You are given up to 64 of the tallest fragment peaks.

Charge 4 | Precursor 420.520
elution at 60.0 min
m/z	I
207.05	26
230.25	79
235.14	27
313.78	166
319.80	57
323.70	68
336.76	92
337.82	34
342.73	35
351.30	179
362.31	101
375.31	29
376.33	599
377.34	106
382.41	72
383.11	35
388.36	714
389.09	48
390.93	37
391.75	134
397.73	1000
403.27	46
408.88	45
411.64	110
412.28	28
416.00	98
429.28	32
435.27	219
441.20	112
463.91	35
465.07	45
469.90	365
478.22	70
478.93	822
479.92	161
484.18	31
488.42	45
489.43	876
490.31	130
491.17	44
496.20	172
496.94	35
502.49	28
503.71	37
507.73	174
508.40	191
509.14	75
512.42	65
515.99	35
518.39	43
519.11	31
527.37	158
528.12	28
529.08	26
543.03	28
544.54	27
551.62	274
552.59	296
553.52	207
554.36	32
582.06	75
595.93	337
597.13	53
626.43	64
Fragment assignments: [(313.78, "y3++"), (351.30, "b2++"), (362.31, "y4++"), (376.33, "y1"), (377.34, "y1 isotope"), (397.73, "b7+++"), (435.27, "b4++ or b8+++"), (441.20, "y6++"), (469.90, "b5-H2O++"), (478.93, "b5++"), (489.43, "y2"), (490.31, "y2 isotope"), (527.37, "b6++"), (595.93, "b7++"), (626.43, "y3")]
Hits:
1) (tmt)-NK(tmt)PASPHIK(tmt) | 0.99
Mods: a TMT 6/10/11-plex tag on the N-terminus, a TMT 6/10/11-plex tag on K2 and a TMT 6/10/11-plex tag on K9
Formula: C68[13C]12H134N17[15N]3O18
Theoretical neutral mass: 1678.0499 Da
Share of listed intensity explained: 55%
Stretches of unproven order: N1-K2, A4-S5

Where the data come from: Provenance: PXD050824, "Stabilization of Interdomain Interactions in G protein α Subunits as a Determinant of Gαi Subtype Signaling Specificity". Derived from Homo sapiens. Proteolysis was carried out with trypsin. Note that the data were acquired on Orbitrap Fusion with CID fragmentation. Expect fragment mass errors of up to 0.5 m/z.